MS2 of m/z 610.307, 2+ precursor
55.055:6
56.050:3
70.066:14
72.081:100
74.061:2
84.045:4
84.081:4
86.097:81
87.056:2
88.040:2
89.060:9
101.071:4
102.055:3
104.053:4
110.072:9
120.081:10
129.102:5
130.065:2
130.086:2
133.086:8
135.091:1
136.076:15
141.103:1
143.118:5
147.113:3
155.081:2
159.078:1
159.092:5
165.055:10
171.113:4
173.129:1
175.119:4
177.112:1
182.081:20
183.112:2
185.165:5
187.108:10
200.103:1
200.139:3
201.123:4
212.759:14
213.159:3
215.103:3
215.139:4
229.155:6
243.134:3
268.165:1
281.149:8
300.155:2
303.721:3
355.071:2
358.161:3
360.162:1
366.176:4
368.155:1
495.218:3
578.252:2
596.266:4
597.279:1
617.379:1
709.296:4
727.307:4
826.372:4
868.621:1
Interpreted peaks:
imm(V)	72.081
imm(T)	74.061
imm(E-H2O)	84.045
imm(L/I)	86.097
a(1)	88.040
imm(E)	102.055
imm(M)	104.053
imm(H)	110.072
imm(Y)	136.076
y(1)	182.081
internal VL-CO	185.165
a(2)	201.123
internal VL	213.159
y(2)	281.149
b(3)	366.176
internal HET	368.155
b(4)	495.218
b(5)-H2O	578.252
b(5)	596.266
b(6)-H2O	709.296
b(6)	727.307
b(7)	826.372
Possible sequences:
1. DIHETMVLVY	probable
PTMs: none
Formula: C55H86N12O17S
Calculated mass: 1218.5955 Da
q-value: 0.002
From protein: UPF0297 protein FTRO_0030850 (FTRO_0030850, A0A3F3GYR4)
Species: Fructobacillus tropaeoli
Peptide ends: one end was not made by the enzyme
Residues whose order the peaks leave open: D1-H3

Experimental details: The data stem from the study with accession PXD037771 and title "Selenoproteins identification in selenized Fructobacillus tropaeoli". Organism: Fructobacillus tropaeoli. Sample conditions: strain: CRL 2034; material: cell-free extract; medium: MRSf; time: 24 h growth; extract: size-exclusion chromatography selenium peak fraction, trypsin digest. The digestion used trypsin. The instrument was Q Exactive HF, and the fragmentation method was HCD.